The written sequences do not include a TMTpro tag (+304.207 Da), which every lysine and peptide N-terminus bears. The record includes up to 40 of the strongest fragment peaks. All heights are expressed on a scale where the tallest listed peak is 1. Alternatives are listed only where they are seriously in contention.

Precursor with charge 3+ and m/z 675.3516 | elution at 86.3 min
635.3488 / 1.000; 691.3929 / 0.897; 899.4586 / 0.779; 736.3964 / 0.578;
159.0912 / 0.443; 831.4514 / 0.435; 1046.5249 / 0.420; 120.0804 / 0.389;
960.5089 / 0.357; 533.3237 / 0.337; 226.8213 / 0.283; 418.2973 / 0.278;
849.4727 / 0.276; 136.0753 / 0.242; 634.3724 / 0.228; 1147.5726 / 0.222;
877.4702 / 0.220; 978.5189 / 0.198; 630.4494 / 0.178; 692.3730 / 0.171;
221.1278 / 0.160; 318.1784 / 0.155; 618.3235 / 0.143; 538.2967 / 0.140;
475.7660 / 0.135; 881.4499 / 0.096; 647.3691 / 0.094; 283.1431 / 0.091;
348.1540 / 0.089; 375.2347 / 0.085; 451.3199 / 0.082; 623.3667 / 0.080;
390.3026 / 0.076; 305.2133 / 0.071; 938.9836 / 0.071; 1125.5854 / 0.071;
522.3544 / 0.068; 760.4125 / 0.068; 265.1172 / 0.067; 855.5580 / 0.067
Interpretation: IDTGWTFYTPYSIR
Estimated confidence: very high, 99%
Elemental formula: C90[13C]7H139N19[15N]2O26
Bond coverage: 11 of 13
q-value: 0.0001
Order not fixed by the main ion series: S12-R14
Peak assignments: 120.0804 [F immonium], 136.0753 [Y immonium], 159.0912 [W immonium], 265.1172 [internal YT], 305.2133 [tag ion], 318.1784 [y5^2+], 348.1540 [internal PYS], 375.2347 [y3], 390.3026 [a1], 418.2973 [b1], 533.3237 [b2], 538.2967 [y4], 618.3235 [y5-NH3], 634.3724 [b3], 635.3488 [y5], 691.3929 [b4], 736.3964 [y6], 849.4727 [a5], 877.4702 [b5], 881.4499 [y7-H2O], 899.4586 [y7], 960.5089 [b6-H2O], 978.5189 [b6], 1046.5249 [y8], 1125.5854 [b7], 1147.5726 [y9]

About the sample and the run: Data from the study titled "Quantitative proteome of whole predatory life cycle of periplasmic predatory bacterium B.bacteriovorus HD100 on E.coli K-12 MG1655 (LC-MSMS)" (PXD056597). Source species: Bdellovibrio bacteriovorus HD100. Sample details: strain: HD100 and K-12 MG1655; material: cell pellet; genotype: wild type; medium: Ca/HEPES buffer. Protease: trypsin. The mass spectrometer was Orbitrap Fusion Lumos.